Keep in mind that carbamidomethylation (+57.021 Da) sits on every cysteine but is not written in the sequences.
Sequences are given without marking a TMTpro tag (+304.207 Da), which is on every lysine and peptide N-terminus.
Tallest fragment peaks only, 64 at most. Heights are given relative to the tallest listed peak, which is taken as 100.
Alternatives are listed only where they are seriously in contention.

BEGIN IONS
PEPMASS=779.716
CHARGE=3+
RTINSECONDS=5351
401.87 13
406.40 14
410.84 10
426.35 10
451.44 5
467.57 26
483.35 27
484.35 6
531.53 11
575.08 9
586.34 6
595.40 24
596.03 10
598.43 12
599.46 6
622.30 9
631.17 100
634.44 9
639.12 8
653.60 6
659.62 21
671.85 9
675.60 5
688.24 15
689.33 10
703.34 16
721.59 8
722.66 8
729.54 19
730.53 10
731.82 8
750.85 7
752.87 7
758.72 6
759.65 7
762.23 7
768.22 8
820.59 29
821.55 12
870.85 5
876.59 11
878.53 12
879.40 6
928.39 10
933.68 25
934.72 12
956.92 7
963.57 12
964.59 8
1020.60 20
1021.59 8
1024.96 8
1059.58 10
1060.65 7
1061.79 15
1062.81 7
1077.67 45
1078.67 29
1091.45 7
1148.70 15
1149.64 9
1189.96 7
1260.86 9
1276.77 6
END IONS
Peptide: TPMSVLQQAGGSM[+15.9949]MDGPGPR
Confidence: moderate, 75%
Alternatives: TPMSVLQQAGGSMM[+15.9949]DGPGPR, very low, 20%
These differ only in where the modification sits.
Taxon: Homo sapiens | Measured neutral mass: 2336.126 Da
Explained peaks for the leading candidate: {"406.40": "b1", "426.35": "y4", "483.35": "y5", "484.35": "y5 M+1", "575.08": "y12 2+", "598.43": "y6", "599.46": "y6 M+1", "631.17": "b9 2+", "634.44": "b3", "639.12": "y13 2+", "659.62": "b10 2+", "688.24": "b11 2+", "721.59": "b4", "722.66": "b12-H2O 2+", "729.54": "y7", "730.53": "y7 M+1", "731.82": "b12 2+", "759.65": "y15 2+", "820.59": "b5", "821.55": "b5 M+1", "876.59": "y8", "928.39": "b15 2+", "933.68": "b6", "934.72": "b6 M+1", "963.57": "y9", "964.59": "y9 M+1", "1020.60": "y10", "1021.59": "y10 M+1", "1059.58": "y11-H2O", "1060.65": "y11-H2O M+1", "1061.79": "b7", "1062.81": "b7 M+1", "1077.67": "y11", "1078.67": "y11 M+1", "1148.70": "y12", "1149.64": "y12 M+1", "1189.96": "b8", "1260.86": "b9", "1276.77": "y13"}

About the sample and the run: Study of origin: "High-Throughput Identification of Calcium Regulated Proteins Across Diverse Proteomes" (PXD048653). The sample was prepared from Homo sapiens. Sample conditions: strain: HEK293T; material: cell lysate, soluble fraction after heating; treatment: thermal gradient 42-62 °C (PISA). The protein sample was treated with trypsin for digestion. Acquisition details: instrument Orbitrap Eclipse, fragmentation CID. Expect fragment mass errors of up to 0.5 m/z.